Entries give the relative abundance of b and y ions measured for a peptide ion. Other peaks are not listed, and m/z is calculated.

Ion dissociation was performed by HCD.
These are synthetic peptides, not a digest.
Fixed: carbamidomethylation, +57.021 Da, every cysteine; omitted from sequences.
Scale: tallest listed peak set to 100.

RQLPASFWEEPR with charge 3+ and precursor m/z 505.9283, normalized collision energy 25
<pre>
136.589: 1 y2^2+
175.119: 4 y1
199.629: 1 b3^2+
248.156: 8 b4^2+
265.632: 1 y4^2+
272.172: 33 y2
283.674: 2 b5^2+
285.167: 2 b2
327.190: 8 b6^2+
358.672: 30 y5^2+
398.251: 27 b3
400.724: 2 b7^2+
401.214: 27 y3
432.206: 13 y6^2+
475.722: 1 y7^2+
493.764: 7 b8^2+
530.257: 100 y4
558.285: 2 b9^2+
559.767: 5 y9^2+
566.341: 33 b5
622.807: 1 b10^2+
653.373: 62 b6
671.333: 1 b11^2+
716.336: 98 y5
800.441: 78 b7
863.405: 13 y6
950.437: 8 y7
986.521: 6 b8
1021.474: 2 y8
1118.526: 1 y9
1244.606: 1 b10
</pre>

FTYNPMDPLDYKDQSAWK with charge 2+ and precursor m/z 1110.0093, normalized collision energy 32
<pre>
147.113: 6 y1
249.123: 25 b2
333.192: 11 y2
526.230: 24 b4
619.320: 8 y5
623.282: 7 b5
675.838: 18 y11^2+
733.352: 7 y12^2+
734.347: 8 y6
798.872: 6 y13^2+
847.398: 44 y14^2+
862.442: 6 y7
904.420: 8 y15^2+
1025.505: 33 y8
1140.532: 20 y9
1350.669: 100 y11
1465.696: 11 y12
1693.789: 21 y14
</pre>

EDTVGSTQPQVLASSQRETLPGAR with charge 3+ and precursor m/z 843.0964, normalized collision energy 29
<pre>
175.119: 4 y1
245.077: 10 b2
346.124: 17 b3
400.230: 4 y4
445.193: 2 b4
502.214: 2 b5
513.314: 1 y5
557.802: 1 y10^2+
589.246: 1 b6
601.318: 4 y11^2+
614.362: 2 y6
636.836: 7 y12^2+
690.294: 1 b7
693.378: 10 y13^2+
742.913: 3 y14^2+
743.405: 3 y7
806.942: 3 y15^2+
818.353: 1 b8
855.468: 100 y16^2+
919.498: 21 y17^2+
970.021: 25 y18^2+
1013.537: 23 y19^2+
1042.048: 91 y20^2+
1064.529: 1 b20^2+
1091.582: 11 y21^2+
1255.616: 1 b12
</pre>

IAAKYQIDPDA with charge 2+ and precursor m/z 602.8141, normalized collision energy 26
<pre>
185.128: 18 b2
205.082: 4 y2
256.166: 2 b3
302.135: 100 y3
338.195: 1 b6^2+
384.261: 5 b4
394.737: 1 b7^2+
417.162: 24 y4
452.250: 9 b8^2+
500.777: 2 b9^2+
530.246: 2 y5
546.272: 1 y10^2+
547.324: 6 b5
558.290: 4 b10^2+
658.304: 1 y6
675.382: 14 b6
788.466: 25 b7
821.368: 2 y7
903.493: 78 b8
949.463: 4 y8
1020.500: 20 y9
1091.537: 10 y10
1115.573: 1 b10
</pre>

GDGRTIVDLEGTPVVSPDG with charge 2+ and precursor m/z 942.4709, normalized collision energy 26
<pre>
191.066: 4 y2
288.119: 100 y3
375.151: 65 y4
474.219: 7 y5
487.226: 1 b5
528.770: 1 b10^2+
557.280: 1 b11^2+
573.288: 1 y6
600.310: 4 b6
607.804: 3 b12^2+
656.331: 5 b13^2+
670.341: 37 y7
699.378: 9 b7
705.865: 7 b14^2+
755.399: 4 b15^2+
771.388: 1 y8
798.915: 6 b16^2+
814.405: 13 b8
828.410: 2 y9
847.441: 1 b17^2+
927.489: 8 b9
957.452: 1 y10
1056.532: 15 b10
1113.553: 5 b11
1214.601: 47 b12
1410.722: 21 b14
1509.791: 37 b15
1596.823: 28 b16
</pre>

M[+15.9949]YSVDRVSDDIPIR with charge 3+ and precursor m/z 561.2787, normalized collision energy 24
<pre>
175.119: 2 y1
193.132: 4 y3^2+
249.674: 1 y4^2+
288.203: 1 y2
307.187: 1 y5^2+
311.106: 20 b2
364.701: 1 y6^2+
384.671: 2 b6^2+
385.256: 25 y3
398.138: 5 b3
408.217: 1 y7^2+
434.205: 3 b7^2+
457.751: 1 y8^2+
477.721: 3 b8^2+
497.206: 1 b4
498.340: 11 y4
535.235: 3 b9^2+
535.801: 5 y9^2+
592.748: 8 b10^2+
593.315: 15 y10^2+
612.233: 1 b5
613.367: 6 y5
642.849: 24 y11^2+
649.290: 2 b11^2+
686.365: 100 y12^2+
697.816: 1 b12^2+
728.394: 4 y6
767.897: 18 y13^2+
815.426: 3 y7
867.403: 1 b7
914.494: 1 y8
954.435: 1 b8
1069.462: 1 b9
1184.489: 2 b10
1297.573: 1 b11
</pre>

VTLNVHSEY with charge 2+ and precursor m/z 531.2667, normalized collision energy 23
<pre>
182.081: 18 y1
201.123: 56 b2
311.124: 1 y2
314.207: 1 b3
376.208: 1 b7^2+
398.156: 2 y3
428.250: 4 b4
431.209: 17 y7^2+
440.730: 11 b8^2+
481.733: 14 y8^2+
527.319: 3 b5
535.215: 14 y4
634.283: 9 y5
664.378: 3 b6
748.326: 34 y6
751.410: 2 b7
861.410: 100 y7
880.452: 14 b8
962.458: 42 y8
</pre>

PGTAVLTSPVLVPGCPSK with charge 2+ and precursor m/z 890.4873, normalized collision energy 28
<pre>
147.113: 7 y1
155.081: 6 b2
256.129: 10 b3
327.166: 28 b4
331.198: 20 y3
426.235: 31 b5
539.319: 26 b6
548.250: 3 y5
640.366: 11 b7
645.302: 100 y6
727.398: 12 b8
727.408: 12 y14^2+
744.371: 15 y7
857.455: 6 y8
923.520: 4 b10
1036.604: 7 b11
1053.576: 35 y10
1135.672: 16 b12
1140.608: 20 y11
1241.656: 26 y12
1354.740: 19 y13
1453.808: 4 y14
</pre>

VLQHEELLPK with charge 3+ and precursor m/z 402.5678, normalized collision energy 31
<pre>
147.113: 13 y1
213.160: 7 b2
244.166: 100 y2
357.250: 9 y3
368.685: 1 b6^2+
433.243: 39 y7^2+
470.334: 5 y4
497.272: 4 y8^2+
553.814: 28 y9^2+
599.376: 6 y5
607.320: 1 b5
728.419: 15 y6
736.362: 4 b6
849.446: 3 b7
865.478: 22 y7
</pre>

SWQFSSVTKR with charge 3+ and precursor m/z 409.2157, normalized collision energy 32
<pre>
175.119: 42 y1
202.634: 1 y3^2+
252.169: 5 y4^2+
274.119: 29 b2
295.685: 15 y5^2+
303.214: 13 y2
339.201: 25 y6^2+
402.177: 4 b3
404.262: 67 y3
412.735: 18 y7^2+
476.764: 3 y8^2+
503.330: 32 y4
549.246: 1 b4
569.804: 1 y9^2+
590.362: 54 y5
677.394: 100 y6
824.462: 22 y7
952.521: 2 y8
</pre>

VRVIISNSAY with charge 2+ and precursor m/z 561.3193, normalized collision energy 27
<pre>
182.081: 89 y1
253.118: 25 y2
256.177: 2 b2
291.210: 1 b5^2+
334.726: 2 b6^2+
340.150: 4 y3
355.245: 2 b3
391.748: 7 b7^2+
435.264: 37 b8^2+
468.329: 18 b4
470.782: 3 b9^2+
541.225: 4 y5
581.413: 51 b5
654.309: 2 y6
668.445: 19 b6
782.488: 36 b7
869.520: 63 b8
940.557: 100 b9
</pre>